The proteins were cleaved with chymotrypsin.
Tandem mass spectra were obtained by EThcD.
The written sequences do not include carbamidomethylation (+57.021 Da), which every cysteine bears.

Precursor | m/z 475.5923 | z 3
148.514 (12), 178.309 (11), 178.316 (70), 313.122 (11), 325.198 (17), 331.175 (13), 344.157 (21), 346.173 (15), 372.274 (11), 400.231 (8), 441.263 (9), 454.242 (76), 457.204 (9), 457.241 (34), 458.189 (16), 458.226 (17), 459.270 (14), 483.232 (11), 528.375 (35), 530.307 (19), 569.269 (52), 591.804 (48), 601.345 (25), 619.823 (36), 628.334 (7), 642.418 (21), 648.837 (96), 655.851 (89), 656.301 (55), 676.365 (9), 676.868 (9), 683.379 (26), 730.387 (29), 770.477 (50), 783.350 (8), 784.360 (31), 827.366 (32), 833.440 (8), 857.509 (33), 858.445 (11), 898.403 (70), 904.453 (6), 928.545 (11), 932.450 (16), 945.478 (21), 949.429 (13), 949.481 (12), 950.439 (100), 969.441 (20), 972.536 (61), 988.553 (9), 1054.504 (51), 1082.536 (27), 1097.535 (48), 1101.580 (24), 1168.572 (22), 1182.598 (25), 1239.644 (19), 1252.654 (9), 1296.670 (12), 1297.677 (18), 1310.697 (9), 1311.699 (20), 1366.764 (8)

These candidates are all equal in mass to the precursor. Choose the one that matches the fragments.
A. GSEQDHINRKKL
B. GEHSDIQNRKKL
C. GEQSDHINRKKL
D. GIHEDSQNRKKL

D, peptide GIHEDSQNRKKL. The number of matched b, y, c and z ions is 11 for A, 13 for B, 11 for C and 21 for D.

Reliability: 0.99
Ions assigned:
- 325.20: c3
- 372.27: z3
- 454.24: c4
- 528.38: z4
- 569.27: c5
- 591.80: c10^2+
- 619.82: z10^2+
- 642.42: z5
- 655.85: c11^2+
- 656.30: c6
- 676.37: z11^2+
- 676.87: z11^2+ M+1
- 770.48: z6
- 783.35: c7-H
- 784.36: c7
- 857.51: z7
- 898.40: c8
- 972.54: z8
- 988.55: y8
- 1054.50: c9
- 1101.58: z9
- 1182.60: c10
- 1239.64: z10+H
- 1310.70: c11